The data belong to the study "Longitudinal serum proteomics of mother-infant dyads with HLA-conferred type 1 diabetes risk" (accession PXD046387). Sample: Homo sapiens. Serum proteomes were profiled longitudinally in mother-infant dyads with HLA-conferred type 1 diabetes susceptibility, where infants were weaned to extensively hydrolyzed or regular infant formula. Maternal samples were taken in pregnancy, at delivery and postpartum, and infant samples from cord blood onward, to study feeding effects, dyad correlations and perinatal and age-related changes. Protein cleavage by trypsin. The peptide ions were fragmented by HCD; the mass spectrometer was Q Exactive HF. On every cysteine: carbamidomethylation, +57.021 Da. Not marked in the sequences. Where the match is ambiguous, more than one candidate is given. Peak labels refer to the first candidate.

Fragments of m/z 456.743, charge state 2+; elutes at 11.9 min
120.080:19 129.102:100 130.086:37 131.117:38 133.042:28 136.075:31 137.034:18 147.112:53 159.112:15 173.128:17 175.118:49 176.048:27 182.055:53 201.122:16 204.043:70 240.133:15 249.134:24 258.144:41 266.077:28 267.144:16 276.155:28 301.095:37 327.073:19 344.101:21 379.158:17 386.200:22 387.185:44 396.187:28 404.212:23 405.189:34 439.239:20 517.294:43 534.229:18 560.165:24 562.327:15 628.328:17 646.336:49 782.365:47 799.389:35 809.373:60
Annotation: 147.112 = y1, 276.155 = y2, 404.212 = y3, 517.294 = y4, 646.336 = y5, 799.389 = y6, 267.144 = b2, 396.187 = b3, 129.102 = y1-H2O, 130.086 = y1-NH3, 258.144 = y2-H2O, 386.200 = y3-H2O, 387.185 = y3-NH3, 628.328 = y5-H2O, 782.365 = y6-NH3, 249.134 = b2-H2O
Suggested sequence: LH[+15.9949]ELQEK
ID confidence: 0.90
Share of listed intensity explained: 47%
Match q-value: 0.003
Neutral mass: 911.471 Da
Order not fixed by the main ion series: none